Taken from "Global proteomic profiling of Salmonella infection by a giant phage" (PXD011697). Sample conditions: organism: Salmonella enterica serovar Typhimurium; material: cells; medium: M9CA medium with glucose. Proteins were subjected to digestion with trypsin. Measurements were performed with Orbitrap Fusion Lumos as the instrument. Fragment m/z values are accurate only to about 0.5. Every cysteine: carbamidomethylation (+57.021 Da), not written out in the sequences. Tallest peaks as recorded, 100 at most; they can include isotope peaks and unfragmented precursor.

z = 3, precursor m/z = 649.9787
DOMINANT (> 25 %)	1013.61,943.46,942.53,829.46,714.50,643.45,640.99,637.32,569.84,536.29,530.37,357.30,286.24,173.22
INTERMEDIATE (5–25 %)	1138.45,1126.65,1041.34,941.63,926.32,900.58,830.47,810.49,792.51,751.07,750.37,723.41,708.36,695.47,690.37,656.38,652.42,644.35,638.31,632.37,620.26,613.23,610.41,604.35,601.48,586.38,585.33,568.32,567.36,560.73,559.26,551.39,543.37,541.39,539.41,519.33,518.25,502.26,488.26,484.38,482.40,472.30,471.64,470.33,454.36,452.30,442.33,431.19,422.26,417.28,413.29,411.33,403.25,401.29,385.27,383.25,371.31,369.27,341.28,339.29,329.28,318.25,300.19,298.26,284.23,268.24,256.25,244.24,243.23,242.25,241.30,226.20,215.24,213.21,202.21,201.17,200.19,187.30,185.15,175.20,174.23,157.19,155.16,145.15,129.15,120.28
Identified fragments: y1-H2O 157.19, y1 175.20, b3 256.25, a4 341.28, b4 369.27, y3 422.26, b9++ or a5 454.36, b5 482.40, y4-H2O 518.25, y4 536.29, y9++ 569.84, y10-H2O++ 604.35, b6 610.41, y10++ 613.23, y5-NH3 620.26, y5 637.32, y5 isotope 638.31, b12++ 656.38, y6-H2O 690.37, a7 695.47, y6 708.36, b7 723.41, b8-H2O 792.51, b8 810.49, y7 926.32, y8 1041.34, y9 1138.45
What it could be:
#1 APSLLQLSPDW(diox)ATNSCR, 0.90
PTMs: dioxidation on W11
Calculated monoisotopic mass: 1946.9156 Da
Mass error: -0.7 ppm
Share of listed intensity explained: 26%
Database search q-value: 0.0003
Precursor neutral mass: 1946.914 Da
Residues whose order the peaks leave open: A1-S3, S15-C16